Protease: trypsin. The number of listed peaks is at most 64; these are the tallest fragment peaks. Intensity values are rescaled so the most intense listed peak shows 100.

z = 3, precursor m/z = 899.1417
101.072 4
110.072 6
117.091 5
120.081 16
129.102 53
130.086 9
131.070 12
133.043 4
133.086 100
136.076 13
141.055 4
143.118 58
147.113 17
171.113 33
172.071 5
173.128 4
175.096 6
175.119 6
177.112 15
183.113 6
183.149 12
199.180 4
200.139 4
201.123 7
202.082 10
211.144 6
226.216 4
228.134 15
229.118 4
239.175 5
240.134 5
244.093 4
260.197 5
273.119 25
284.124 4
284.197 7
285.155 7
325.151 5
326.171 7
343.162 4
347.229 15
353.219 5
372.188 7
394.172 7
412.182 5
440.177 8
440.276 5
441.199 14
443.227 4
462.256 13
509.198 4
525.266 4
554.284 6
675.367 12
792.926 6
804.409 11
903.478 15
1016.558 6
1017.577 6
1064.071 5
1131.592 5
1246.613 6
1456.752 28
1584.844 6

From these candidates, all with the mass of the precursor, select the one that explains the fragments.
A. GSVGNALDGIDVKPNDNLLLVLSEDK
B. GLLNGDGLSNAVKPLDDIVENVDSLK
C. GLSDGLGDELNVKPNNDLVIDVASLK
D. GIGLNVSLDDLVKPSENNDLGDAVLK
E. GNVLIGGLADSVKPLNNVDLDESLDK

B (GLLNGDGLSNAVKPLDDIVENVDSLK).

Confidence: almost certain, 99%
Assigned peaks:
  129.102 y1-H2O
  130.086 y1-NH3
  143.118 a2
  147.113 y1
  171.113 b2
  260.197 y2
  273.119 int SNA
  284.197 b3
  285.155 int LNG
  325.151 int VEN-H2O
  326.171 int PLD
  343.162 int VEN
  347.229 y3
  372.188 int GLSN
  441.199 int PLDD
  462.256 y4
  554.284 int PLDDI
  675.367 y6
  792.926 y14++
  804.409 y7
  903.478 y8
  1016.558 y9
  1131.592 y10
  1246.613 y11
  1456.752 y13
  1584.844 y14